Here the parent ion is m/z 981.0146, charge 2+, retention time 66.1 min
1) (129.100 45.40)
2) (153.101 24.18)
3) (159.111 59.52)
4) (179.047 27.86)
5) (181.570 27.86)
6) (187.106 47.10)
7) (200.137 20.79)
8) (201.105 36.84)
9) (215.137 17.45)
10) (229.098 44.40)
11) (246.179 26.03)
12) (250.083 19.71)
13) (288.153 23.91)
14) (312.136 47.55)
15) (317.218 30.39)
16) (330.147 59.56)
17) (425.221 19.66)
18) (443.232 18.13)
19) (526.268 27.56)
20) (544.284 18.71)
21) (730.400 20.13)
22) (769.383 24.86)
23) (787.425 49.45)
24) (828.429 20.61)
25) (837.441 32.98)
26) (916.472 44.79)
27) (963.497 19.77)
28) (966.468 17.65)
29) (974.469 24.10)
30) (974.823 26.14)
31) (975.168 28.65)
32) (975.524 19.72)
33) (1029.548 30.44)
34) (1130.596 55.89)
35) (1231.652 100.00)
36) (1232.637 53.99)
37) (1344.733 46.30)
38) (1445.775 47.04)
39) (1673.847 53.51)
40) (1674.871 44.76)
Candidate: SVTPMTLTTLEGGNLEAKV - very strong
Molecular formula: C84H145N21O30S
Theoretical neutral mass: 1960.0187 Da
Cleavages seen: 12 of 18
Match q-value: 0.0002
Protein match: Lipocalin-1 (LCN1, P31025)
Position in protein: 53-71
Species: Homo sapiens
Observed mass: 1960.015 Da
Ions assigned: 246.179 y2 | 317.218 y3 | 730.400 y7 | 787.425 y8 | 916.472 y9 | 1029.548 y10 | 1130.596 y11 | 1231.652 y12 | 1344.733 y13 | 1445.775 y14 | 1673.847 y16 | 837.441 y16++ | 187.106 b2 | 288.153 b3 | 828.429 y16-H2O++ | 159.111 a2 | 200.137 AK internal | 201.105 PM-CO internal | 215.137 TL internal | 229.098 PM internal | 312.136 TPM-H2O internal | 330.147 TPM internal | 443.232 PMTL internal

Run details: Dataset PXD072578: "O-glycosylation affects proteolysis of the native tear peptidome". organism=Homo sapiens. Endogenous (native) tear fluid peptides were profiled to characterise circulating O-glycopeptides and how O-glycan proximity affects proteolytic cleavage. Tear fluid from two individual donors and one pooled sample was analysed label-free without enzymatic digestion. Sample conditions: material: tear fluid; extract: endogenous peptides (10 kDa filtrate). The spectra come from peptides that were not subjected to protease digestion. Precursors were fragmented using HCD; instrument: Orbitrap Eclipse.